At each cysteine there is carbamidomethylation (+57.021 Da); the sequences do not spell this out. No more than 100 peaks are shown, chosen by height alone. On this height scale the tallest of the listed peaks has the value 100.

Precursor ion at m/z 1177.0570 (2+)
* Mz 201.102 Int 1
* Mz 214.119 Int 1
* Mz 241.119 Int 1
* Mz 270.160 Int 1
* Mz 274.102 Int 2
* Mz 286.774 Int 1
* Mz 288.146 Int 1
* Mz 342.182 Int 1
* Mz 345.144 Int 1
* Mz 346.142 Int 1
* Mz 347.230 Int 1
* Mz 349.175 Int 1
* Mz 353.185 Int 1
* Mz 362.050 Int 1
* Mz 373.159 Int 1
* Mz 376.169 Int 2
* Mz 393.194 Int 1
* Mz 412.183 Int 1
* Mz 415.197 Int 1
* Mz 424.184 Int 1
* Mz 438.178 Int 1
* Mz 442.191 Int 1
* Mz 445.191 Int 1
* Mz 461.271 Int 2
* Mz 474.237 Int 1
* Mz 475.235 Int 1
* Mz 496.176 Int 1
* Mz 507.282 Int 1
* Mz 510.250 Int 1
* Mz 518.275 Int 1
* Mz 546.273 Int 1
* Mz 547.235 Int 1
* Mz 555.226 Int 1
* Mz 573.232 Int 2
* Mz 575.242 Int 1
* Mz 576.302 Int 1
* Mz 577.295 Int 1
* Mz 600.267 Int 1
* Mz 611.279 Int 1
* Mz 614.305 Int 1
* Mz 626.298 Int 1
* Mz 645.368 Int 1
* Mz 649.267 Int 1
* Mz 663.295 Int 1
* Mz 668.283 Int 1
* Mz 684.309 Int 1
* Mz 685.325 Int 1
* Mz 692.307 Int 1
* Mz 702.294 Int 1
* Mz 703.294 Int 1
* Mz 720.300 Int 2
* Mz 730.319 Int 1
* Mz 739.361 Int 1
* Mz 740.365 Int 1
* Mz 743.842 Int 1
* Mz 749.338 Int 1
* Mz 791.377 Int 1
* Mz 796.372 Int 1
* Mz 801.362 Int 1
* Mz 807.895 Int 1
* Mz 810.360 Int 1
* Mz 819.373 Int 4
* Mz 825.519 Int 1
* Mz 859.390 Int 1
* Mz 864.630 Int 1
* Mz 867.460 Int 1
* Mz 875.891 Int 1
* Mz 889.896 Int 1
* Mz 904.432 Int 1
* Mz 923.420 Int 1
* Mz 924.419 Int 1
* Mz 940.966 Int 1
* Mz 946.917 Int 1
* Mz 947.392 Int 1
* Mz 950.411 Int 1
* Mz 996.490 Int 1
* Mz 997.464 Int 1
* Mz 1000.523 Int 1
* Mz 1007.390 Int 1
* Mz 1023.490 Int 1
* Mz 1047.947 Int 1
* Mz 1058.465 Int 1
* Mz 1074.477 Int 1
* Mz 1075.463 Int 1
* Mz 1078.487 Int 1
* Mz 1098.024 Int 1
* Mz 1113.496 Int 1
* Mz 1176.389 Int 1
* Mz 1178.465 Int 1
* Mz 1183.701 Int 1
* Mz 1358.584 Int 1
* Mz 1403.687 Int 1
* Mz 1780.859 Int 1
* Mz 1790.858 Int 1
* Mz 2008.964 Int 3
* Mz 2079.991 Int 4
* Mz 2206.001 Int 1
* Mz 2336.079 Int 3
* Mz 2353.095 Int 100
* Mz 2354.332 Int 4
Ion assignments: 347.230: y3 | 461.271: y4 | 576.302: y5 | 739.361: y6 | 867.460: y7 | 996.490: y8 | 1403.687: y12 | 1780.859: y15 | 2008.964: y17 | 2079.991: y18 | 1098.024: y19^2 | 274.102: b3 | 345.144: b4 | 442.191: b5 | 573.232: b6 | 720.300: b7 | 819.373: b8 | 950.411: b9 | 946.917: b17^2 | 424.184: b5-18 | 555.226: b6-18 | 702.294: b7-18 | 801.362: b8-18 | 692.307: a7 | 791.377: a8 | 2353.095: prec
Suggested sequence: SADAPMFVMGVNHEKYDNSLK (prob. 0.90)
Calculated mass: 2352.0879 Da
Mass error: +4.9 ppm
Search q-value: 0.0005
Precursor neutral mass: 2352.099 Da
Termini: one end was not made by the enzyme
Residues whose order the peaks leave open: S1-A2, G10-H13, S19-K21

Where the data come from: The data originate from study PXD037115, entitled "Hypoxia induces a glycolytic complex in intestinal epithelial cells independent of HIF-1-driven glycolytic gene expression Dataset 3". Organism of origin: Homo sapiens. The study asks how hypoxia promotes glycolysis beyond HIF-1-driven transcription of glycolytic enzymes. Rate-limiting glycolytic enzymes were immunoprecipitated from Caco-2 intestinal epithelial cells kept in normoxia or hypoxia (1% O2), and their interactomes were analysed by mass spectrometry. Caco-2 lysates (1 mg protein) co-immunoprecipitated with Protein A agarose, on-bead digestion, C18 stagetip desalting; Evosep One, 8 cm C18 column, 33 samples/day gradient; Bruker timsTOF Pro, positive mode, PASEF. Experimental condition: strain: Caco-2; material: cells. Enzyme used for proteolysis: trypsin. Multiply charged fragments may be listed at their singly charged m/z, since the data were charge-deconvoluted.